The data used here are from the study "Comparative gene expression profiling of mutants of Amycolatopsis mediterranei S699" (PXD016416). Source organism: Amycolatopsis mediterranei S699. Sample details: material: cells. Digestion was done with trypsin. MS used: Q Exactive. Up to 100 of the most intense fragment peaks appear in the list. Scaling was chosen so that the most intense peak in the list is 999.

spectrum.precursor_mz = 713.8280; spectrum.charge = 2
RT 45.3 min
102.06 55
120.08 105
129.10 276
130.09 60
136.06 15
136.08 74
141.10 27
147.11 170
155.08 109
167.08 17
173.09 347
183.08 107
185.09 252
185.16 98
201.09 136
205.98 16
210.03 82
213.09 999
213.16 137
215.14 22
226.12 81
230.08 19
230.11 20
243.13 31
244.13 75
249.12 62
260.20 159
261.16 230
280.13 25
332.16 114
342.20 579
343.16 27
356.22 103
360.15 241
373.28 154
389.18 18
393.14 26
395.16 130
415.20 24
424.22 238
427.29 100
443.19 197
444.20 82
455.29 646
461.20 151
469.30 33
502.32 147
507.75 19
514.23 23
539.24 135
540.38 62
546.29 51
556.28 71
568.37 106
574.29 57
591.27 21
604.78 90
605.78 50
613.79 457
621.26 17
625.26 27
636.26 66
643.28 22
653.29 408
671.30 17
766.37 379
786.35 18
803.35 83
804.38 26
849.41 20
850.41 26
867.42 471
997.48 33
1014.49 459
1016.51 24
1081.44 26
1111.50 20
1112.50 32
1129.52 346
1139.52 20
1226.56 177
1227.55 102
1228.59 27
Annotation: 102.06 a1; 120.08 F immonium; 129.10 y1-18; 130.09 y1-17; 136.08 Y immonium; 147.11 y1; 173.09 a2; 183.08 b2-18; 185.09 int. PD-28; 201.09 b2; 213.09 int. PD; 215.14 int. TL; 230.08 int. ND; 244.13 y2-17; 249.12 int. FT; 261.16 y2; 280.13 b3-18; 343.16 int. LND; 360.15 int. PDF; 393.14 int. NDY; 395.16 b4-18; 424.22 y3; 507.75 y8^2; 539.24 y4; 604.78 y10-18^2; 613.79 y10^2; 636.26 y5-17; 643.28 b6-18; 653.29 y5; 766.37 y6; 849.41 y7-18; 867.42 y7; 1014.49 y8; 1111.50 y9-18; 1112.50 y9-17; 1129.52 y9; 1226.56 y10
Peptide matches:
1. EAPDFTLNDYNK (0.99)
PTMs: none
Formula: C63H91N15O23
Precursor mass error: +0.2 ppm
Backbone bonds with an ion: 10 of 11
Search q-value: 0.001
From protein: Alkyl hydroperoxide reductase E (RAM_10750, A0A9R0NU11)
Residues: 8-19